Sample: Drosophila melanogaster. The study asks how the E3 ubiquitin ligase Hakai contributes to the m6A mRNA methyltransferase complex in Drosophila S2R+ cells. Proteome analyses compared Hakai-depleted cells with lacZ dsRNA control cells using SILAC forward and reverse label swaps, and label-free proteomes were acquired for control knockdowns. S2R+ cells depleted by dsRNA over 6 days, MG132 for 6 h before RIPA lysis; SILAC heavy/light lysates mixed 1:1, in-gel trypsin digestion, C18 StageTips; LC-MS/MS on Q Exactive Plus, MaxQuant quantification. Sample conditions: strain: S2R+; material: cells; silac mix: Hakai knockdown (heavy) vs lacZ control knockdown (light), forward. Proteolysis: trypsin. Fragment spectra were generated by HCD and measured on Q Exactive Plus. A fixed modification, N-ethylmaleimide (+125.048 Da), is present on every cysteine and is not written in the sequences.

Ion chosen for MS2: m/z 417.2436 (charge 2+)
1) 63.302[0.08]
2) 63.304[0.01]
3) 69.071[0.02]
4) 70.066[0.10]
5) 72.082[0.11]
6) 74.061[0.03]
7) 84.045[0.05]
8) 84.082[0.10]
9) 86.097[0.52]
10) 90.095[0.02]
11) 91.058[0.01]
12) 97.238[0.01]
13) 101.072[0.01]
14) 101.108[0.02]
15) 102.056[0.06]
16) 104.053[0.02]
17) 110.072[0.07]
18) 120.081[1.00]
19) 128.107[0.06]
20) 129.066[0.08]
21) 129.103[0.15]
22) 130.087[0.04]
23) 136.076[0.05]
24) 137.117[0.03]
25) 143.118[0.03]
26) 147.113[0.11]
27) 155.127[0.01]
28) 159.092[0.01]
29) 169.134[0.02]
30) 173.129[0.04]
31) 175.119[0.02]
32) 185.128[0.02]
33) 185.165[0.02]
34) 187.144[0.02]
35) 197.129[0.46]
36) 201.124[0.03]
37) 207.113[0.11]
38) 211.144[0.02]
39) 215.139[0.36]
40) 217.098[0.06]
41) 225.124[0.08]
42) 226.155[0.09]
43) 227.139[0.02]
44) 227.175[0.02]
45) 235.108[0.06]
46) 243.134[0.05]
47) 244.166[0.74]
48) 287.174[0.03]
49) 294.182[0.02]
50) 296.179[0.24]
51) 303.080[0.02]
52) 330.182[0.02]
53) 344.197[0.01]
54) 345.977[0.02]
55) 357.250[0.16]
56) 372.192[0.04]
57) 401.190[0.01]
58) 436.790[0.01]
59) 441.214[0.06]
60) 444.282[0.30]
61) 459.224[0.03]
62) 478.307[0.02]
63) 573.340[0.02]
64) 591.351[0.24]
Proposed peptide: EIFSLPK [near certain, 98%]
Elemental formula: C40H64N8O11; Theoretical neutral mass: 832.4695 Da; Precursor mass error: +3.8 ppm; Bonds covered: 5 of 6; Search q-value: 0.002; Protein match: Phosphoenolpyruvate carboxykinase [GTP] (Pepck1, P20007); Location: 601-607; Taxon: Drosophila melanogaster; Order not fixed by the main ion series: E1-I2
Matched peaks:
1) 63.302[0.08] (none)
2) 63.304[0.01] (none)
3) 69.071[0.02] (none)
4) 70.066[0.10] (Imm-P)
5) 72.082[0.11] (none)
6) 74.061[0.03] (none)
7) 84.045[0.05] (Imm-E-H2O)
8) 84.082[0.10] (Imm-K-NH3)
9) 86.097[0.52] (Imm-L/I)
10) 90.095[0.02] (none)
11) 91.058[0.01] (none)
12) 97.238[0.01] (none)
13) 101.072[0.01] (none)
14) 101.108[0.02] (Imm-K)
15) 102.056[0.06] (a_1)
16) 104.053[0.02] (none)
17) 110.072[0.07] (none)
18) 120.081[1.00] (Imm-F)
19) 128.107[0.06] (none)
20) 129.066[0.08] (none)
21) 129.103[0.15] (y_1-H2O)
22) 130.087[0.04] (y_1-NH3)
23) 136.076[0.05] (none)
24) 137.117[0.03] (none)
25) 143.118[0.03] (none)
26) 147.113[0.11] (y_1)
27) 155.127[0.01] (none)
28) 159.092[0.01] (none)
29) 169.134[0.02] (none)
30) 173.129[0.04] (internal SL-CO)
31) 175.119[0.02] (none)
32) 185.128[0.02] (none)
33) 185.165[0.02] (none)
34) 187.144[0.02] (none)
35) 197.129[0.46] (none)
36) 201.124[0.03] (internal SL)
37) 207.113[0.11] (internal FS-CO)
38) 211.144[0.02] (internal LP)
39) 215.139[0.36] (a_2)
40) 217.098[0.06] (internal FS-H2O)
41) 225.124[0.08] (b_2-H2O)
42) 226.155[0.09] (y_2-H2O)
43) 227.139[0.02] (y_2-NH3)
44) 227.175[0.02] (none)
45) 235.108[0.06] (internal FS)
46) 243.134[0.05] (b_2)
47) 244.166[0.74] (y_2)
48) 287.174[0.03] (y_5-H2O 2+)
49) 294.182[0.02] (none)
50) 296.179[0.24] (y_5 2+)
51) 303.080[0.02] (none)
52) 330.182[0.02] (none)
53) 344.197[0.01] (none)
54) 345.977[0.02] (none)
55) 357.250[0.16] (y_3)
56) 372.192[0.04] (b_3-H2O)
57) 401.190[0.01] (none)
58) 436.790[0.01] (none)
59) 441.214[0.06] (none)
60) 444.282[0.30] (y_4)
61) 459.224[0.03] (b_4-H2O)
62) 478.307[0.02] (none)
63) 573.340[0.02] (y_5-H2O)
64) 591.351[0.24] (y_5)